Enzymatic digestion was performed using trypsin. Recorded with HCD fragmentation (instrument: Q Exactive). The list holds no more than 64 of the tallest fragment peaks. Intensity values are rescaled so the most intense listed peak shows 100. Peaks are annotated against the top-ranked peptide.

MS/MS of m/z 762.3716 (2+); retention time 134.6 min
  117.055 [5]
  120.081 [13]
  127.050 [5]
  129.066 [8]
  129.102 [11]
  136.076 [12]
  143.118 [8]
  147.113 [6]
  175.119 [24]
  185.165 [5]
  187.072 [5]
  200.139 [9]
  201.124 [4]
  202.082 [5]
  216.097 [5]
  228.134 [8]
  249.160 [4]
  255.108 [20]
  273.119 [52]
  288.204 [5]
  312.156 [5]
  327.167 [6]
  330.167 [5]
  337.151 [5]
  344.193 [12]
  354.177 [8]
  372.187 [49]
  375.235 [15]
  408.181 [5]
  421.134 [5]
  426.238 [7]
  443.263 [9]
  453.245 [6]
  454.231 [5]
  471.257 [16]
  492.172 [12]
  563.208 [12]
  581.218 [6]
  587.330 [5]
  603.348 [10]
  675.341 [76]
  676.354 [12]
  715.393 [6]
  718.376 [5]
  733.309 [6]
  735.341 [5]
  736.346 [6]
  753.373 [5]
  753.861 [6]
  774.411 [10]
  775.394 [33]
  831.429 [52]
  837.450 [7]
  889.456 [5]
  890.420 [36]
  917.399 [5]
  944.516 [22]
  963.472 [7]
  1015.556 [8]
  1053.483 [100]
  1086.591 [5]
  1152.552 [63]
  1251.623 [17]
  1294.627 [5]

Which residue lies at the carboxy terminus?
Arginine (R).

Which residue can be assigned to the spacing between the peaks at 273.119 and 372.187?
Peak-to-peak difference 99.068; matches valine (V), residue mass 99.068.

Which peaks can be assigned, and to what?
175.119  y1
288.204  y2
375.235  y3
603.348  y5
718.376  y6
775.394  y7
890.420  y8
1053.483  y9
1152.552  y10
1251.623  y11
273.119  b3
372.187  b4
471.257  b5
127.050  b2-H2O
255.108  b3-H2O
354.177  b4-H2O
453.245  b5-H2O
454.231  b5-NH3
344.193  a4
443.263  a5
753.861  p-NH3 2+
200.139  internal QV-CO
201.124  internal SL
216.097  internal SQ
228.134  internal QV
136.076  immonium Y

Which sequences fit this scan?
- GSQVVYDGDLDSLR, probability 99%

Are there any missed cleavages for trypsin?
No missed cleavages.

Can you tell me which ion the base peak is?
m/z 1053.483 = y9; the last 9 residues (YDGDLDSLR), charge 1+.